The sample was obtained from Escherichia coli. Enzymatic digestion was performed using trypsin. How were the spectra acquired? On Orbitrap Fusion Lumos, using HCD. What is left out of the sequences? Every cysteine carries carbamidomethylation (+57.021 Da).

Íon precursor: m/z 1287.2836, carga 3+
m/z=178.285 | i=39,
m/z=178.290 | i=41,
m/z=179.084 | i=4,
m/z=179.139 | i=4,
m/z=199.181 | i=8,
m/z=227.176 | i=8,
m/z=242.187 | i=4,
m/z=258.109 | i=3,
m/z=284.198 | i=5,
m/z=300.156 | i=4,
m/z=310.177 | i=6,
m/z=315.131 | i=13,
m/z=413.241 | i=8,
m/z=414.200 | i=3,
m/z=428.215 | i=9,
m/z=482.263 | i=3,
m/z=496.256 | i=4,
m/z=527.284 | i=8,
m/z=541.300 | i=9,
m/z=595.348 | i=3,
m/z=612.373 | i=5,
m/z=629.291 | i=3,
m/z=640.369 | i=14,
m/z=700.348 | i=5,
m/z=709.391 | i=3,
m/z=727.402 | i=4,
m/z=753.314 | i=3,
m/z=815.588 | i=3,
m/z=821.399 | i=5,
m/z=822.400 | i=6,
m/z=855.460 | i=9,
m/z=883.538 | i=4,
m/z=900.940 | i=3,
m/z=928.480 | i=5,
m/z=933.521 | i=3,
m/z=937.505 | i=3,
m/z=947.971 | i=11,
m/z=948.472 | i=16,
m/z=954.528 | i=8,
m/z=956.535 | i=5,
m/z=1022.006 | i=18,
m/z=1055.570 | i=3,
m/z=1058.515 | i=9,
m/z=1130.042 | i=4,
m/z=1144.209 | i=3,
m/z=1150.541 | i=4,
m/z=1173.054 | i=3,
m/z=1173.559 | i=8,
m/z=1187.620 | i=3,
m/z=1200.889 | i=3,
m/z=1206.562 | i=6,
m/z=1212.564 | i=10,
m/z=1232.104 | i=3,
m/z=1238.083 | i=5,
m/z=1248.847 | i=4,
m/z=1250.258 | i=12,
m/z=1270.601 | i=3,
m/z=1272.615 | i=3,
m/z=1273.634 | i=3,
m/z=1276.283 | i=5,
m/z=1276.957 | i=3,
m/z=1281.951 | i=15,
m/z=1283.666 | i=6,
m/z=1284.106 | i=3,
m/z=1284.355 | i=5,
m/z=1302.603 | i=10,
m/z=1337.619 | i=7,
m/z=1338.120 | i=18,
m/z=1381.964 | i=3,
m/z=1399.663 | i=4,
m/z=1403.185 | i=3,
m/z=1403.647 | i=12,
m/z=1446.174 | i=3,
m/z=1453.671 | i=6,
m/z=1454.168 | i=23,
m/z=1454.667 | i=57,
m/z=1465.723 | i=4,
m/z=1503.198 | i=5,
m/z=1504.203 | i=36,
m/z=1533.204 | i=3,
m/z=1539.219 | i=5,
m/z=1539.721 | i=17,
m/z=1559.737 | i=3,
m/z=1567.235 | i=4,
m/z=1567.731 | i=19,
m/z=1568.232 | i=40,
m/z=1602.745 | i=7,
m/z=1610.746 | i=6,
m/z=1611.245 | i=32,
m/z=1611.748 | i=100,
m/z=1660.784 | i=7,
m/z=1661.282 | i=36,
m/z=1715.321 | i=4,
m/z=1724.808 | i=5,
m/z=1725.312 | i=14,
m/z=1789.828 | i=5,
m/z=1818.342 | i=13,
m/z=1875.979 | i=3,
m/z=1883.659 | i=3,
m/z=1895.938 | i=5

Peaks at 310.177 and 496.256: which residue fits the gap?
A difference of 186.079 is observed; it matches tryptophan (W), residue mass 186.079.

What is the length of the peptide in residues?
36 residues in total.

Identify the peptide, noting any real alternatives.
1. ILGEQVSGAVTMAEESTDFPGVSRPQDMGGLGFWYK [0.99]

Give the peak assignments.
310.18: y(2), 496.26: y(3), 700.35: y(5), 1058.52: y(9), 821.40: y(14)++, 947.97: y(17)++, 1173.05: y(21)++, 1337.62: y(24)++, 1453.67: y(26)++, 1503.20: y(27)++, 1567.24: y(29)++, 1610.75: y(30)++, 227.18: b(2), 284.20: b(3), 413.24: b(4), 541.30: b(5), 640.37: b(6), 727.40: b(7), 855.46: b(9), 954.53: b(10), 1055.57: b(11), 709.39: b(7)-H2O, 937.51: b(10)-NH3, 199.18: a(2), 612.37: a(6), 948.47: y(17)++ M+1, 1173.56: y(21)++ M+1, 1338.12: y(24)++ M+1

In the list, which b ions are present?
b2, b3, b4, b5, b6, b7, b9, b10 and b11.